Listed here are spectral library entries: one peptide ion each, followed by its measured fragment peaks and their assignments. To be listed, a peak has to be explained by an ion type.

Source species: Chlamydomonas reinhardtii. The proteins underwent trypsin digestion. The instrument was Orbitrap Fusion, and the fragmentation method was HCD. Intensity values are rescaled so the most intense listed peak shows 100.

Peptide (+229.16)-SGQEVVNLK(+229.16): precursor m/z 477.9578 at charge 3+
102.0551=2.67 immonium E
214.1187=3.49 VN internal
230.1704=9.34 whole tag
317.2031=2.06 b1
374.2218=6.58 b2
376.2759=47.80 y1
474.2858=2.71 a3
489.3603=22.20 y2
502.2831=24.39 b3
585.3931=1.23 y3-H2O
586.3773=13.02 y3-NH3
631.3258=100.00 b4
685.4477=9.46 y4-NH3
702.4702=16.72 y4
730.3948=45.36 b5
829.4644=7.12 b6
943.5073=5.18 b7
Match confidence: confident

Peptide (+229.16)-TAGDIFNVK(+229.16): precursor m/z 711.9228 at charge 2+
230.1704=60.80 whole tag
303.2230=9.25 a1
331.2179=27.65 b1
374.2626=5.12 a2
376.2761=49.47 y1
402.2551=18.41 b2
459.2810=8.19 b3
475.3449=23.38 y2
572.3607=4.39 y3-NH3
574.3043=100.00 b4
589.3895=26.19 y3
659.3964=4.19 a5
687.3895=33.56 b5
702.9188=35.59 precursor-H2O 2+
703.4148=47.04 precursor-NH3 2+
736.4567=39.68 y4
806.4614=3.67 a6
834.4590=25.82 b6
849.5425=60.88 y5
920.5037=5.58 a7
948.5013=44.25 b7
964.5713=9.58 y6
1003.5799=2.49 y7-H2O
1019.5807=5.67 a8
1021.5858=25.53 y7
1047.5712=28.26 b8
1092.6309=33.37 y8
Match confidence: confident

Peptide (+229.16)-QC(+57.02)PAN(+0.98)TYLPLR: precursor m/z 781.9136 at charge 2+
136.0759=14.13 immonium Y
175.1194=38.95 y1
183.1489=6.79 LP-CO internal
211.1443=8.19 LP internal
230.1706=67.35 whole tag
330.2345=19.23 a1
358.2294=40.14 b1
368.2299=33.25 y3-NH3
385.2587=18.65 y3
481.3129=5.67 y4-NH3
490.2648=18.38 a2
498.3419=5.30 y4
518.2601=41.31 b2
762.4529=100.00 y6
801.3763=74.06 b5
877.4807=7.43 y7
902.4197=26.86 b6
1037.4994=8.64 a7
1045.5687=63.09 y9
1065.4875=42.03 b7
1150.5719=8.50 a8
1178.5730=45.99 b8
1205.6006=48.68 y10
1388.7119=17.86 b10
Match confidence: confident

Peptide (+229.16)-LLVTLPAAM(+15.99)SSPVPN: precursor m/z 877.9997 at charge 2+
133.0606=3.76 y1
141.1024=2.53 PA-CO internal
169.0977=2.71 PA internal
169.1332=10.65 PV-CO internal
185.0914=2.81 SP internal
197.1284=3.29 PV internal
212.1038=2.79 y2-H2O
213.0874=12.32 y2-NH3
230.1138=100.00 y2
230.1692=13.91 whole tag
240.1333=6.33 PAA internal
343.2551=4.35 b1
387.1705=7.47 PAAM(+15.99) internal
426.2361=2.89 y4
456.3402=7.85 b2
555.4062=15.30 b3
638.4497=7.84 b4-H2O
656.4564=27.75 b4
741.5469=4.76 a5
751.5292=20.39 b5-H2O
769.5404=70.59 b5
866.5917=2.34 b6
937.6329=18.76 b7
1008.6674=18.28 b8
1155.7056=6.97 b9
1242.7235=3.72 b10
1311.7495=7.58 b11-H2O
1329.7550=8.02 b11
1461.8929=2.21 b13-CH4SO
1525.8867=5.77 b13
Match confidence: confident

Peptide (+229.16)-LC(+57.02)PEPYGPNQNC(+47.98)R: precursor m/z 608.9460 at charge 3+
136.0757=3.08 immonium Y
175.1191=31.96 y1
199.1083=6.36 PE-CO internal
227.1030=15.58 PE internal
230.1702=9.20 whole tag
233.1287=15.81 PY-CO internal
261.1232=4.15 PY internal
318.1465=6.49 PYG internal
326.1129=12.04 y2
343.2546=13.38 b1
423.1316=3.08 y3-NH3
440.1566=10.10 y3
475.2877=6.60 a2
503.2856=100.00 b2
550.2018=5.42 y4-H2O
551.1884=11.87 y4-NH3
568.2199=2.71 y4
600.3460=3.76 b3
665.2244=4.58 y5-NH3
682.2563=6.70 y5
701.3868=21.69 a4
729.3831=93.26 b4
762.2867=7.54 y6-NH3
779.3103=21.44 y6
819.3073=10.01 y7-NH3
836.3338=21.68 y7
982.3723=3.01 y8-NH3
989.5018=7.99 b6
999.3929=5.17 y8
1079.4175=4.12 y9-NH3
1096.4471=15.89 y9
Match confidence: fairly confident